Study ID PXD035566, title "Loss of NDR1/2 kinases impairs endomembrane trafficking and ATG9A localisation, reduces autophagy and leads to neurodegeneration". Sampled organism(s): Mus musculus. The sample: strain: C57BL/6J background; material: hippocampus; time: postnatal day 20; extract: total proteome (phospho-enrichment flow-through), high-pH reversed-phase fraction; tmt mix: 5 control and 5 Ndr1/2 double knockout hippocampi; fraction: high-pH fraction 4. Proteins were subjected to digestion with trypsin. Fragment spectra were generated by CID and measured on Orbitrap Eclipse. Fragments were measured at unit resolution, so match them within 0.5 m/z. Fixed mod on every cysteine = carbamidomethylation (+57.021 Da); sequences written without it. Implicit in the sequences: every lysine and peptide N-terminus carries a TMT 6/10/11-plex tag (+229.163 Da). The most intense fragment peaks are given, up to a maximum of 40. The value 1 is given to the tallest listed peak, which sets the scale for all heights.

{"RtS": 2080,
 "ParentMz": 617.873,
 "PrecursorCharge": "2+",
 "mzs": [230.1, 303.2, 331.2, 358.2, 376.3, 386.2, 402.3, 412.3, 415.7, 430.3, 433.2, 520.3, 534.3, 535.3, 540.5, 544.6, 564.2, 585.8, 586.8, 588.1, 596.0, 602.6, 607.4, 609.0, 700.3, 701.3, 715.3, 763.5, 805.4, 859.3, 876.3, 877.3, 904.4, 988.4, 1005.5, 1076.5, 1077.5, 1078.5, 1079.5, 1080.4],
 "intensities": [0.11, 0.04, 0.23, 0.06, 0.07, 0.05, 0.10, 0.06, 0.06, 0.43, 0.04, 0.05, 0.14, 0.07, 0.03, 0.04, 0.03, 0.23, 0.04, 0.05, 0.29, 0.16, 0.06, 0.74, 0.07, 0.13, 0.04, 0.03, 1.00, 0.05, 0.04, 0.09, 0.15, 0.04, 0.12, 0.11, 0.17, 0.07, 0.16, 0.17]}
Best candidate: TVPTSSGK
Certainty: high
PTMs: only the fixed ones; Explained intensity: 55%; Bond coverage: 6 of 7; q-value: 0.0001; From protein: G protein-regulated inducer of neurite outgrowth 1 (Gprin1, Q3UNH4); Location: 507-514; Residues the ladder does not order: P3-T4
Peak assignments: 805.4 is y6 | 609.0 is p-18(2+) | 430.3 is b2 | 331.2 is b1 | 904.4 is y7 | 402.3 is a2 | 376.3 is y1 | 412.3 is b2-18 | 358.2 is y1-18 | 607.4 is y4 | 520.3 is y3 | 859.3 is b7 | 303.2 is a1 | 715.3 is b5 | 433.2 is y2